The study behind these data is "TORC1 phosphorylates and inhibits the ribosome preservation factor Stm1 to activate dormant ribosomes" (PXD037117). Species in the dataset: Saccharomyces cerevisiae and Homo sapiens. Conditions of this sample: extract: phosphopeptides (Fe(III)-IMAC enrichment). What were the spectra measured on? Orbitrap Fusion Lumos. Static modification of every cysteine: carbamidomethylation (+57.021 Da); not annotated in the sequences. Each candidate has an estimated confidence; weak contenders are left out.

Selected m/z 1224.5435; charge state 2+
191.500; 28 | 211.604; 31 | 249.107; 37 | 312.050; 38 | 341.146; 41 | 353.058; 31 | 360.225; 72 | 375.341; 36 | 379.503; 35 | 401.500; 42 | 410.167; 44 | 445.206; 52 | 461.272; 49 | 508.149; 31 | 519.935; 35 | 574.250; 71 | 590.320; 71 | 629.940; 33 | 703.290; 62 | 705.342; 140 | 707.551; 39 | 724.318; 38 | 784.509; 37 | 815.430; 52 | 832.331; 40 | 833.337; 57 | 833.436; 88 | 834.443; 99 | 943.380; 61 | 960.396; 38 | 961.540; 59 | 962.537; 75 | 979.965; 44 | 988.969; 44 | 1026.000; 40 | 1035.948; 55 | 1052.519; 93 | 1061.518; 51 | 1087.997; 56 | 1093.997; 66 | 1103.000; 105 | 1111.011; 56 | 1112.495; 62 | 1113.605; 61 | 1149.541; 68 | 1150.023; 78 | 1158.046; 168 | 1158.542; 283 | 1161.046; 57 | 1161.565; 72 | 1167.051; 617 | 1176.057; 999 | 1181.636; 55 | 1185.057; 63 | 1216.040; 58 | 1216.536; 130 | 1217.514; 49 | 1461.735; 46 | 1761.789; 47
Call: NDKSEEEQSSSS(+79.97)VKKDETNVK, long shot; NDKSEEEQSS(+79.97)SSVKKDETNVK, long shot; NDKSEEEQSSS(+79.97)SVKKDETNVK, long shot; NDKSEEEQS(+79.97)SSSVKKDETNVK, long shot
Labelled peaks for the first candidate: 341.146: b3-NH3 | 360.225: y3 | 445.206: b4 | 461.272: y4 | 574.250: b5 | 590.320: y5 | 703.290: b6 | 705.342: y6 | 815.430: y7-H2O | 832.331: b7 | 833.436: y7 | 943.380: b8-NH3 | 960.396: b8 | 961.540: y8 | 1216.040: p-NH3²⁺ | 1216.536: p-NH3²⁺+i